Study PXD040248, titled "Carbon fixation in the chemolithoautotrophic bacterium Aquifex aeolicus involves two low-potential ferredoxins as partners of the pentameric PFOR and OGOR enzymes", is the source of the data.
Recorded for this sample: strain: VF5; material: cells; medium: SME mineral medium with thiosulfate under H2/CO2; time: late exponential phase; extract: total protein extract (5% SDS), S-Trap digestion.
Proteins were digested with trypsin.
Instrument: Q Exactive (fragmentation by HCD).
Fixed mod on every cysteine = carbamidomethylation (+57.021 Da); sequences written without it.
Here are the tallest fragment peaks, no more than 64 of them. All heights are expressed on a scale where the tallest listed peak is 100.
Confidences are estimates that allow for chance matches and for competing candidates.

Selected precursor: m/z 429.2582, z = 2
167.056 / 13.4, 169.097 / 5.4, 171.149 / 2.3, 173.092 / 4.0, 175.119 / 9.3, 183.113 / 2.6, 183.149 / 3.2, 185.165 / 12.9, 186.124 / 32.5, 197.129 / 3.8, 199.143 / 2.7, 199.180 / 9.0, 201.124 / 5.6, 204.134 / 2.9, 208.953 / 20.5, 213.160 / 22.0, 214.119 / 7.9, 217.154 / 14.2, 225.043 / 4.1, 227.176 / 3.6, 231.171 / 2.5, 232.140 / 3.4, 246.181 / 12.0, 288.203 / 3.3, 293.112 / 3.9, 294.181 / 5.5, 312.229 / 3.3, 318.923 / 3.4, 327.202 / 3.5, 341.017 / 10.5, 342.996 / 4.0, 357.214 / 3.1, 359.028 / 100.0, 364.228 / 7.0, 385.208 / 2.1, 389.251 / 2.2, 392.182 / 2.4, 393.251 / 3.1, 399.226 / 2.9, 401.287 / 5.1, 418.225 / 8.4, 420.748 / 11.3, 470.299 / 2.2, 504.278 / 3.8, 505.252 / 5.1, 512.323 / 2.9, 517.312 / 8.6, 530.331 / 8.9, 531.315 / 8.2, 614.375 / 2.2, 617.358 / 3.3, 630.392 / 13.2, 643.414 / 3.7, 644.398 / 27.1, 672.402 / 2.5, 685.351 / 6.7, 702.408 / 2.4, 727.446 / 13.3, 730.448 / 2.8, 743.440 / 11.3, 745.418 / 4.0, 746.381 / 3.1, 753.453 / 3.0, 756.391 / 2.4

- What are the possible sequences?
  NVLIGDVK - firm

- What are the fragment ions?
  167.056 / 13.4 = unassigned, 169.097 / 5.4 = unassigned, 171.149 / 2.3 = unassigned, 173.092 / 4.0 = unassigned, 175.119 / 9.3 = unassigned, 183.113 / 2.6 = unassigned, 183.149 / 3.2 = unassigned, 185.165 / 12.9 = unassigned, 186.124 / 32.5 = a2, 197.129 / 3.8 = unassigned, 199.143 / 2.7 = unassigned, 199.180 / 9.0 = unassigned, 201.124 / 5.6 = unassigned, 204.134 / 2.9 = unassigned, 208.953 / 20.5 = unassigned, 213.160 / 22.0 = unassigned, 214.119 / 7.9 = b2, 217.154 / 14.2 = unassigned, 225.043 / 4.1 = unassigned, 227.176 / 3.6 = unassigned, 231.171 / 2.5 = unassigned, 232.140 / 3.4 = unassigned, 246.181 / 12.0 = y2, 288.203 / 3.3 = unassigned, 293.112 / 3.9 = unassigned, 294.181 / 5.5 = unassigned, 312.229 / 3.3 = unassigned, 318.923 / 3.4 = unassigned, 327.202 / 3.5 = b3, 341.017 / 10.5 = unassigned, 342.996 / 4.0 = unassigned, 357.214 / 3.1 = unassigned, 359.028 / 100.0 = unassigned, 364.228 / 7.0 = unassigned, 385.208 / 2.1 = int. IGDV, 389.251 / 2.2 = unassigned, 392.182 / 2.4 = unassigned, 393.251 / 3.1 = unassigned, 399.226 / 2.9 = int. LIGD, 401.287 / 5.1 = unassigned, 418.225 / 8.4 = y4, 420.748 / 11.3 = parent-17(2+), 470.299 / 2.2 = unassigned, 504.278 / 3.8 = unassigned, 505.252 / 5.1 = unassigned, 512.323 / 2.9 = unassigned, 517.312 / 8.6 = unassigned, 530.331 / 8.9 = unassigned, 531.315 / 8.2 = y5, 614.375 / 2.2 = unassigned, 617.358 / 3.3 = unassigned, 630.392 / 13.2 = unassigned, 643.414 / 3.7 = unassigned, 644.398 / 27.1 = y6, 672.402 / 2.5 = unassigned, 685.351 / 6.7 = unassigned, 702.408 / 2.4 = unassigned, 727.446 / 13.3 = unassigned, 730.448 / 2.8 = unassigned, 743.440 / 11.3 = unassigned, 745.418 / 4.0 = unassigned, 746.381 / 3.1 = unassigned, 753.453 / 3.0 = unassigned, 756.391 / 2.4 = unassigned